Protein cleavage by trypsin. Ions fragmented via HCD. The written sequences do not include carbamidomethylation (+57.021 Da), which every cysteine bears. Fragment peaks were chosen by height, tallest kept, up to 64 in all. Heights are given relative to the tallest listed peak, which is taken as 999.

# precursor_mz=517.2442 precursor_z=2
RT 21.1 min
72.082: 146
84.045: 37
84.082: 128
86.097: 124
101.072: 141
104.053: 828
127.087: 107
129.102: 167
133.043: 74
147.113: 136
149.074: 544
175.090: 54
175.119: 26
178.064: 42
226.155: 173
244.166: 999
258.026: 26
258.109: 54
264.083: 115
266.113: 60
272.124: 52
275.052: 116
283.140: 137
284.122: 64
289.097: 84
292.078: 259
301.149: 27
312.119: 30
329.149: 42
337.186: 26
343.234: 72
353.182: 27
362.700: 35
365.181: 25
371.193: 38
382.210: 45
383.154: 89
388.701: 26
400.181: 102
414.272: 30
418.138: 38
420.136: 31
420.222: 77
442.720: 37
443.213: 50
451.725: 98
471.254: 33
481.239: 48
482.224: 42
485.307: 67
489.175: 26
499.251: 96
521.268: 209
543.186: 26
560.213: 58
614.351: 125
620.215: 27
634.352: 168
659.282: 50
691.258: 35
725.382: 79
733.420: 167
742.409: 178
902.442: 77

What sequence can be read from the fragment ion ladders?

From precursor m/z 517.2442 and charge 2+, the neutral mass comes to 1032.474 Da.

The y series is read from the C-terminus and starts from water plus a proton (19.018):
y1 147.113: +128.095 = K
y2 244.166: +97.053 = P
y3 343.234: +99.068 = V
y4 414.272: +71.038 = A
y5 485.307: +71.035 = A
y6 614.351: +129.044 = E
y7 742.409: +128.058 = Q
y8 902.442: +160.033 = C(+57.02)
Delta (MH+ - last y): 131.04 = M

Reading the b ions from the N-terminus, with a proton (1.007) as the start:
b2 292.078: +291.071 = a gap, perhaps C(+57.02) + M
b3 420.136: +128.058 = Q
b5 620.215: +200.079 = a gap, perhaps A + E
b6 691.258: +71.043 = A
Step from the final b ion to the whole peptide (MH+ - H2O): 324.21 = a gap that this step does not resolve

The matched peptide reads MCQEAAVPK and has a calculated mass of 1032.473 Da.

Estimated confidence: 0.99
Fragment assignments:
| m/z | ion |
|---|---|
| 244.166 | y(2) |
| 104.053 | imm. M |
| 292.078 | b(2) |
| 742.409 | y(7) |
| 226.155 | y(2)-H2O |
| 129.102 | y(1)-H2O |
| 72.082 | imm. V |
| 101.072 | imm. Q |
| 147.113 | y(1) |
| 84.082 | imm. K-NH3 |
| 614.351 | y(6) |
| 264.083 | a(2) |
| 400.181 | int(QEAA) |
| 451.725 | y(8)^2+ |
| 289.097 | int(CQ) |
| 725.382 | y(7)-NH3 |
| 902.442 | y(8) |
| 133.043 | imm. C(cam) |
| 343.234 | y(3) |
| 485.307 | y(5) |
| 258.109 | int(QE) |
| 272.124 | int(EAA) |
| 443.213 | y(8)-NH3^2+ |
| 371.193 | int(EAAV) |
| 418.138 | int(CQE) |
| 442.720 | y(8)-H2O^2+ |
| 84.045 | imm. E-H2O |
| 691.258 | b(6) |
| 362.700 | y(7)-H2O^2+ |
| 420.136 | b(3) |
| 414.272 | y(4) |
| 620.215 | b(5) |
| 489.175 | int(CQEA) |